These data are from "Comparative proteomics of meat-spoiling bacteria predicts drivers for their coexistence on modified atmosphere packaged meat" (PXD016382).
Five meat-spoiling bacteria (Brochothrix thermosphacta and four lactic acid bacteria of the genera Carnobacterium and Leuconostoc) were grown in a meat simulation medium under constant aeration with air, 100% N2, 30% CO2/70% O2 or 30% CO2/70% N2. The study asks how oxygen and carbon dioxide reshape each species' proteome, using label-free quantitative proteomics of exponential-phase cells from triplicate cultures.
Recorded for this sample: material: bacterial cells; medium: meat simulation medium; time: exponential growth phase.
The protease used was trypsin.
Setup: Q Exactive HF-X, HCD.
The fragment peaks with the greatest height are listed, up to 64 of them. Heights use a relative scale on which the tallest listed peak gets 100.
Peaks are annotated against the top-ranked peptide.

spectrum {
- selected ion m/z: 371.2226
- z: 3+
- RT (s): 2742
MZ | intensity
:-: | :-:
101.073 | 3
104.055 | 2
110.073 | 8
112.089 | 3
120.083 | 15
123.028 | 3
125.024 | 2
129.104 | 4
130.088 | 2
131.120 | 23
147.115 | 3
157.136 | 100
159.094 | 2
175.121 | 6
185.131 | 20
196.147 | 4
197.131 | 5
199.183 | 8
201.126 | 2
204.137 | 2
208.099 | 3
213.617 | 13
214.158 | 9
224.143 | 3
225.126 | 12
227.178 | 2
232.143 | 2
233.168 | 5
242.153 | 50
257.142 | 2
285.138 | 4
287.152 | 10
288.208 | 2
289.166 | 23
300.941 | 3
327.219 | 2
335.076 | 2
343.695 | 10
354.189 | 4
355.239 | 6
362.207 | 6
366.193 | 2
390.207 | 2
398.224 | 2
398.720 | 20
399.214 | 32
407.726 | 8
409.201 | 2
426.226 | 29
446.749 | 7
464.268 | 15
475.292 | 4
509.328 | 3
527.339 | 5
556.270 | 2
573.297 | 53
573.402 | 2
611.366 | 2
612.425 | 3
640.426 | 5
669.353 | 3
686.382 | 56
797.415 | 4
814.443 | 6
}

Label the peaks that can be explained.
{"175.121": "y1 +R", "232.143": "y2 +G", "289.166": "y3 +G", "426.226": "y4 +H", "213.617": "y4²⁺", "573.297": "y5 +F", "287.152": "y5²⁺", "686.382": "y6 +I", "343.695": "y6²⁺", "814.443": "y7 +Q", "407.726": "y7²⁺", "464.268": "y8²⁺ +L", "185.131": "b2 +AI", "409.201": "y4-NH3", "556.270": "y5-NH3", "669.353": "y6-NH3", "797.415": "y7-NH3", "399.214": "y7-NH3²⁺", "157.136": "a2", "199.183": "int IL-CO", "214.158": "int LQ-CO", "227.178": "int IL", "242.153": "int LQ", "257.142": "int FH-CO", "285.138": "int FH", "355.239": "int ILQ", "398.224": "int IFH", "101.073": "imm. Q", "110.073": "imm. H", "112.089": "imm. R-NH3", "120.083": "imm. F"}

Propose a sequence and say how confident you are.
AILQIFHGGR
How sure: confident

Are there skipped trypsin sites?
None were missed.

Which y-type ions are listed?
y1, y2, y3, y4, y5, y6, y7 and y8.

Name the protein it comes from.
NADH-dependent flavin oxidoreductase (RAK27_14185, A0AAW9K213, Carnobacterium maltaromaticum), residues 97 to 106.

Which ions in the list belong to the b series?
b2.